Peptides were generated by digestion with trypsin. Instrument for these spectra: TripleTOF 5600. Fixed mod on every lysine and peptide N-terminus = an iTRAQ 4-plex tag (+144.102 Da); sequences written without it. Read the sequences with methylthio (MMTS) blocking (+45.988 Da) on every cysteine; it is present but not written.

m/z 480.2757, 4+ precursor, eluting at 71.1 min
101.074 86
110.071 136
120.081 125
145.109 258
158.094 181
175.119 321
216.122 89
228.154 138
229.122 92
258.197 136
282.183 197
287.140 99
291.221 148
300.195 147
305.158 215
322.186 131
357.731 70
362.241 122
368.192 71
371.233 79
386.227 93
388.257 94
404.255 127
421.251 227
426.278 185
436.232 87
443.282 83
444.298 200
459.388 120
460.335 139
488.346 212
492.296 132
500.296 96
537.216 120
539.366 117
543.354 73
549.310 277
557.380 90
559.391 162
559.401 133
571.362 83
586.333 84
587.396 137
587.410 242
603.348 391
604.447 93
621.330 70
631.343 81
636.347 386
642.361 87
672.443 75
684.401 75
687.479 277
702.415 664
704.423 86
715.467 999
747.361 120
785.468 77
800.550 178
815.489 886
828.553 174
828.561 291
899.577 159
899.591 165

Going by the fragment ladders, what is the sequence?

Precursor at m/z 480.2757 and 4+, hence neutral mass 1917.074 Da.

Reading from the C-terminal end, the y series starts at water plus a proton (19.018):
y1 175.119: +156.101 = R
y2 322.186: +147.067 = F
y3 421.251: +99.065 = V
y4 492.296: +71.045 = A
y5 549.310: +57.014 = G
y6 636.347: +87.037 = S
Step from the final y ion to the whole peptide (MH+): 1281.73 = a gap of unknown composition

We read the b series from the N-terminus, starting from a proton (1.007):
b2 488.346: +487.339 = a gap, perhaps A + K(+144.10), after taking off the terminal +144.10
b3 587.410: +99.064 = V
b4 715.467: +128.057 = Q
b5 828.553: +113.086 = L/I
b6 899.591: +71.038 = A

Given the precursor mass, the b ion at 899.591 and the y ion at 636.347 break bonds that are 383.15 apart: a gap of unknown composition

From these steps alone: <gap 487.339>VQLA<gap 383.15>SGAVFR. I and L are not distinguished.

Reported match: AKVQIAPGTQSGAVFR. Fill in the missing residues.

487.339: [iTRAQ4plex]-AK[iTRAQ4plex], 487.336 by calculation
383.15: PGTQ, 383.180 by calculation
Its calculated mass is 1917.104 Da, and the precursor gives 1917.074.

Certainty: 0.99
Ion assignments: immonium F = 120.081; tag ion = 145.109; y1-NH3 = 158.094; y1 = 175.119; internal IAP = 282.183; y2-NH3 = 305.158; y2 = 322.186; y3 = 421.251; b2 = 488.346; y4 = 492.296; y5 = 549.310; b3 = 587.410; y6 = 636.347; a4 = 687.479; b4 = 715.467; b5 = 828.553; b6 = 899.591